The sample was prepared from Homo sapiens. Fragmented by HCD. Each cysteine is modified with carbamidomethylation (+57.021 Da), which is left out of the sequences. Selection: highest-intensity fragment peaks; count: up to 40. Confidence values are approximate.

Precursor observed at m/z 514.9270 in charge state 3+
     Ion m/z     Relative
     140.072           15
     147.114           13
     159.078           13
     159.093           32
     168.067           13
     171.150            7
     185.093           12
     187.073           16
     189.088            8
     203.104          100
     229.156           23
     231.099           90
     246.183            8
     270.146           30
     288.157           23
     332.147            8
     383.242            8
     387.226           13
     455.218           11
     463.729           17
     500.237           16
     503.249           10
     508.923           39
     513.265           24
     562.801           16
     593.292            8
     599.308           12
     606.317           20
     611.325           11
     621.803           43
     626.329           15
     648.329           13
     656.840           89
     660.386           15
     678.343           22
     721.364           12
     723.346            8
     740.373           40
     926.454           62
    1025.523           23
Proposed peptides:
1) TETSVVWNNEHVK (high, 99%)
Mods: none
Explained intensity: 81%
Cleavages seen: 11 of 12
Source protein: Procollagen galactosyltransferase 1 (COLGALT1, Q8NBJ5)
Taxon: Homo sapiens
Annotation: 147.114 = y1, 246.183 = y2, 383.242 = y3, 626.329 = y5, 740.373 = y6, 926.454 = y7, 463.729 = y7++, 1025.523 = y8, 513.265 = y8++, 562.801 = y9++, 606.317 = y10++, 656.840 = y11++, 721.364 = y12++, 231.099 = b2, 332.147 = b3, 229.156 = y2-NH3, 723.346 = y6-NH3, 455.218 = y7-NH3++, 648.329 = y11-NH3++, 500.237 = b5-H2O, 599.308 = b6-H2O, 203.104 = a2, 508.923 = parent-H2O+++, 189.088 = int. TS, 270.146 = int. TSV-H2O, 288.157 = int. TSV, 387.226 = int. TSVV, 159.093 = Imm-W